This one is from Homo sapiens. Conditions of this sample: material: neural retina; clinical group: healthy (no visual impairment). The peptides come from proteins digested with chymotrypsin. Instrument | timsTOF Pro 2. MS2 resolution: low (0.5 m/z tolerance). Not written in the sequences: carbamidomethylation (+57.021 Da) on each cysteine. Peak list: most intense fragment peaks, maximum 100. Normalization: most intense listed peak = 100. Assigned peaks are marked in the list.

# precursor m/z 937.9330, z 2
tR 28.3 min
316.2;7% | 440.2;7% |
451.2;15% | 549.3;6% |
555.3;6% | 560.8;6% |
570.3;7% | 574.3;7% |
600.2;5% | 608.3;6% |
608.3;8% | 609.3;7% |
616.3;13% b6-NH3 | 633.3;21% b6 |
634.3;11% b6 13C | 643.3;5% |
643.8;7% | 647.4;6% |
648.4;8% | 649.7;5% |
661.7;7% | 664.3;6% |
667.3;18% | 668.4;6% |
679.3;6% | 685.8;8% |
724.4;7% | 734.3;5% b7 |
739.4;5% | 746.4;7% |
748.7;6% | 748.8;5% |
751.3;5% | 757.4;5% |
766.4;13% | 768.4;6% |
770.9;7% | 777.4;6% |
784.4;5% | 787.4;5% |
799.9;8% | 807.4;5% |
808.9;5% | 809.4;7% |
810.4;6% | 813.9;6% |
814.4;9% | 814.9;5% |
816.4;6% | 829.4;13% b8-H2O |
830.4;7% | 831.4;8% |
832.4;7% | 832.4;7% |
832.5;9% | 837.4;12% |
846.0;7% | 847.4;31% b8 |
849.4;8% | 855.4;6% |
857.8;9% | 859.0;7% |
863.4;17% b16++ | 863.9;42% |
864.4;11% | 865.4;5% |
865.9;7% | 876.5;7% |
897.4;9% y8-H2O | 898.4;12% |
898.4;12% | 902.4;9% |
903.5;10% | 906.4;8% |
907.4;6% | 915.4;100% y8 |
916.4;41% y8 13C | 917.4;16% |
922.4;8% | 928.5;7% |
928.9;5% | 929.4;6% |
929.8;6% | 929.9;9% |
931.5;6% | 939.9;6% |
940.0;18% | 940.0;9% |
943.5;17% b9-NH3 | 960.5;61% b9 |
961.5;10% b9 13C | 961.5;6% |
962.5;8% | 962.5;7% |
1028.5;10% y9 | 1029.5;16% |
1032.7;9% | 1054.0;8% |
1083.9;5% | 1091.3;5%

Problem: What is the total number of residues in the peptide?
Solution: Peptide length = 17 residues.

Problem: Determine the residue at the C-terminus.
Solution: Methionine (M).

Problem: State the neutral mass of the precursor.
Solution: 1873.851 Da, obtained as 2 × (m/z − 1.00728).

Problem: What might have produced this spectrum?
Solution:
1. GSNM[Oxidation]QVTLIPTHDSEVM (confidence 99%)

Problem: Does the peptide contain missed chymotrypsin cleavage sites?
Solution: 1, on the C-terminal side of L8.

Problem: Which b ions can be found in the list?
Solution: b6, b7, b8, b9 and b16.